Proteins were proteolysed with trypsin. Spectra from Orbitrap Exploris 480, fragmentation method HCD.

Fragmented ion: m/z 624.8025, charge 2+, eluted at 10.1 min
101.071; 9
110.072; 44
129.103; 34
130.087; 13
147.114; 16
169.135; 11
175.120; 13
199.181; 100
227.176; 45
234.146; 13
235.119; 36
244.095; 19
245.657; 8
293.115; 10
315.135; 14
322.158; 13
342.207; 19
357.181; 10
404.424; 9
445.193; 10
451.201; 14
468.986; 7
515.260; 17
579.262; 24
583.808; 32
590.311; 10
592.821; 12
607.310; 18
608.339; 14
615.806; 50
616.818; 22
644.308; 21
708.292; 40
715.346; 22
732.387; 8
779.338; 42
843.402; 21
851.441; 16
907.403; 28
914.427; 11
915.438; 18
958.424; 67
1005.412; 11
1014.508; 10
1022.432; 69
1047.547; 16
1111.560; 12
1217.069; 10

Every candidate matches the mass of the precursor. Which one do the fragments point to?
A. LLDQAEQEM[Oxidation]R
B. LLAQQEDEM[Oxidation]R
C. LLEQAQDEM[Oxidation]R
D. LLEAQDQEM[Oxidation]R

A.

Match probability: 99%
Annotation: 101.071 [imm Q], 175.120 [y1], 199.181 [a2], 227.176 [b2], 315.135 [int DQA], 322.158 [y2], 342.207 [b3], 357.181 [int LDQ], 445.193 [y7-H2O^2], 451.201 [y3], 515.260 [y4-CH4SO], 579.262 [y4], 615.806 [parent-H2O^2], 644.308 [y5-CH4SO], 708.292 [y5], 715.346 [y6-CH4SO], 779.338 [y6], 843.402 [y7-CH4SO], 907.403 [y7], 1005.412 [y8-NH3], 1022.432 [y8]